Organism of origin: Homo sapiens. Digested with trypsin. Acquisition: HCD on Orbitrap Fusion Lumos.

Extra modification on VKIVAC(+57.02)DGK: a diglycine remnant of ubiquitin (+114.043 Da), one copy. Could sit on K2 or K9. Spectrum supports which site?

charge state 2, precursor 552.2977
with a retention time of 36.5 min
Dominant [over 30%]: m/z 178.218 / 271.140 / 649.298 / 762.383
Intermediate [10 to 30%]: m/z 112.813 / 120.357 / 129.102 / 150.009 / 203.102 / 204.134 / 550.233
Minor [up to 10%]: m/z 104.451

Localization to K2 is in line with y5 at 550.233, y6 at 649.298 and y7 at 762.383; localization to K9 is not. The site is K2, and the peptide is written VK(+114.04)IVAC(+57.02)DGK.

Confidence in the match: 99%
Annotated peaks: 762.38 -> y7 | 649.30 -> y6 | 550.23 -> y5 | 204.13 -> y2 | 129.10 -> y1-H2O